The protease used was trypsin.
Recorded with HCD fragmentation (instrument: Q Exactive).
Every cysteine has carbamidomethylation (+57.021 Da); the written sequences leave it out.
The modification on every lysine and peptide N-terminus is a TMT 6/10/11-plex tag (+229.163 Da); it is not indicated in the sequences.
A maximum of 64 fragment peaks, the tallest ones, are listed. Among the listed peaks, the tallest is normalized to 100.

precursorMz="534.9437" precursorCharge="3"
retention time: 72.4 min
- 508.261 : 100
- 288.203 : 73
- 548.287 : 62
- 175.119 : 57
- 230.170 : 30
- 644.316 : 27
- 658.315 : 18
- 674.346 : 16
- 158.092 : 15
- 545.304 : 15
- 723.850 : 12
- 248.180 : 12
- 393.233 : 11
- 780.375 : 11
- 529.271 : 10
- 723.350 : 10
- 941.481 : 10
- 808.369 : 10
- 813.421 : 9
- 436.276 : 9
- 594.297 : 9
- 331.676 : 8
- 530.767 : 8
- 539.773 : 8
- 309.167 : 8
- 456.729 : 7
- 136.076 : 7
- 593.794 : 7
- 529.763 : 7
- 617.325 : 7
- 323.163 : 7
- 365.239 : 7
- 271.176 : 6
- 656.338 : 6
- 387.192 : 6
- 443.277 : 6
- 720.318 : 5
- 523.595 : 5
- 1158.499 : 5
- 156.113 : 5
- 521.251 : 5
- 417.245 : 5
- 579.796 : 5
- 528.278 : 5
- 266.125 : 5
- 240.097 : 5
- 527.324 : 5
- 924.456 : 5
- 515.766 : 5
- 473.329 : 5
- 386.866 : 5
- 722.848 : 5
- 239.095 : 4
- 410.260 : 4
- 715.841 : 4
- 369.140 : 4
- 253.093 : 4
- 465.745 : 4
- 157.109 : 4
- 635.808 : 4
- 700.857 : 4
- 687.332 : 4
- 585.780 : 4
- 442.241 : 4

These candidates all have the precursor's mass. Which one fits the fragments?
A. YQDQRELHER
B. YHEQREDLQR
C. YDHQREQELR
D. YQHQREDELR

(C)
b and y ions that find a matching peak: 2 for A, 3 for B, 13 for C and 6 for D.

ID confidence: 0.99
Fragment ions:
immonium Y: 136.076
y1-H2O: 157.109
y1-NH3: 158.092
y1: 175.119
whole tag: 230.170
internal DH: 253.093
internal HQ: 266.125
y2-NH3: 271.176
y2: 288.203
b3(2+): 323.163
a1: 365.239
b4(2+): 387.192
b1: 393.233
y3: 417.245
b5-NH3(2+): 456.729
b2: 508.261
b6-NH3(2+): 521.251
y4-NH3: 528.278
prec-NH3(3+): 529.271
b6(2+): 529.763
y8-NH3(2+): 539.773
y4: 545.304
y8(2+): 548.287
b7(2+): 593.794
b7(2+) 13C: 594.297
a3: 617.325
y5-H2O: 656.338
b8(2+): 658.315
y5: 674.346
y6-NH3: 813.421
y7-NH3: 941.481